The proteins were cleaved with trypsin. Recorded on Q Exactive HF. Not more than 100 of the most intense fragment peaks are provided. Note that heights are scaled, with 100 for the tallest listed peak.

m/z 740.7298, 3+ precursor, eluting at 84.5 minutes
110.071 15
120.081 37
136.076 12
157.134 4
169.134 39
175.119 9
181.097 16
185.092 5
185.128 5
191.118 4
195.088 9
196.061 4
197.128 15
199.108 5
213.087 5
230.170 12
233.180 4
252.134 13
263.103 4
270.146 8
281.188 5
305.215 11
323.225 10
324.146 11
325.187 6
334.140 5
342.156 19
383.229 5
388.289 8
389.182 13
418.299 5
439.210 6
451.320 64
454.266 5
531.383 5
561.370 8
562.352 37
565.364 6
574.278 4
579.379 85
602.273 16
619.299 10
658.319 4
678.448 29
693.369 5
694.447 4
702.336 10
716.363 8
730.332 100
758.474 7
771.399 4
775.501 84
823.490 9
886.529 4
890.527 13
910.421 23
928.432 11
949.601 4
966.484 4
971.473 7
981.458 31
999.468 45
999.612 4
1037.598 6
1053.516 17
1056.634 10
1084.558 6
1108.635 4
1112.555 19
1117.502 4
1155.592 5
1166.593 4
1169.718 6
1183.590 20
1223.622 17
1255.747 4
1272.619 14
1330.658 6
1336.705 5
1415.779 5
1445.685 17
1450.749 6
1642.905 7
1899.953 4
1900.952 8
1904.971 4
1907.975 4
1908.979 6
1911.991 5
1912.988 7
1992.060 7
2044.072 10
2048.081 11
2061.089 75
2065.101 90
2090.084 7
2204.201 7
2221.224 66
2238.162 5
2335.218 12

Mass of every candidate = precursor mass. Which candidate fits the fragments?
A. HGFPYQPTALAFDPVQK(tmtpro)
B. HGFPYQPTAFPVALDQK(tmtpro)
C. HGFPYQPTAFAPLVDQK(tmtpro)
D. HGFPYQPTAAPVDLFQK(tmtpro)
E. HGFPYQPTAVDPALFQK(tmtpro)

Answer: A
Match counts for b and y ions: 18 for A, 9 for B, 9 for C, 9 for D and 9 for E.

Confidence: confident, 99%
What each peak is: imm(H) 110.071, imm(F) 120.081, imm(Y) 136.076, internal AL-28 157.134, internal PV-28 169.134, internal PT-18 181.097, internal DP-28 185.092, internal AL 185.128, b2 195.088, internal PV 197.128, internal PT 199.108, internal DP 213.087, internal PTA-18 252.134, internal FD 263.103, internal PTA 270.146, cleaved tag 305.215, b3-18 324.146, internal PVQ 325.187, internal AFD 334.140, b3 342.156, internal PTAL 383.229, internal PYQ 389.182, b4 439.210, y1 451.320, internal PTALA 454.266, y2-18 561.370, y2-17 562.352, a5 574.278, y2 579.379, b5 602.273, internal PYQPTA 658.319, y3 678.448, a6 702.336, b6 730.332, y4-17 758.474, y4 775.501, y5 890.527, b8-18 910.421, b8 928.432, a9 971.473, b9-18 981.458, b9 999.468, y6 1037.598, a10 1084.558, y7 1108.635, b10 1112.555, a11 1155.592, b11 1183.590, b12 1330.658, b13 1445.685, y16-18 2065.101